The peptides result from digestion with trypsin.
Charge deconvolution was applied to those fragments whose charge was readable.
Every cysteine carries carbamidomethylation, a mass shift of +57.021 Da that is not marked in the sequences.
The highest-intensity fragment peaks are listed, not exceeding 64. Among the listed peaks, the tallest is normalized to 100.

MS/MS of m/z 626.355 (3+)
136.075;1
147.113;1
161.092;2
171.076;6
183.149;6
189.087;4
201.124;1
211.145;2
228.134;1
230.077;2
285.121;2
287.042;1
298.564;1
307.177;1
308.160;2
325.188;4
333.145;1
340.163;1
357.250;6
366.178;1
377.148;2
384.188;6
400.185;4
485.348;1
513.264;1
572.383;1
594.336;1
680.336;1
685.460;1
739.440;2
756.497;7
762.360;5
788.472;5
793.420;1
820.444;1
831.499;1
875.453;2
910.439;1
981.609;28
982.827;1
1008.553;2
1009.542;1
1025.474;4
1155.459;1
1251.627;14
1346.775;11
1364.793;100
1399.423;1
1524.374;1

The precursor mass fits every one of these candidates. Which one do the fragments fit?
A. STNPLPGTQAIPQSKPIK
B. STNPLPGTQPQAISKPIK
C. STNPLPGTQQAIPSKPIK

B (STNPLPGTQPQAISKPIK). b and y ions matched to peaks: 10 for A, 12 for B and 10 for C.

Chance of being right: 99%
Peak identities:
y13 1364.793
y9 981.609
y13-H2O 1346.775
y7 756.497
y3 357.250
b2-H2O 171.076
internal PGTQ 384.188
internal PL-CO 183.149
b2 189.087
internal NPL 325.188
b4 400.185
y14^2 739.440
a2 161.092
b3-H2O 285.121
internal PL 211.145
y6 685.460
y5 572.383
y1 147.113
internal IS 201.124
b5 513.264
y4 485.348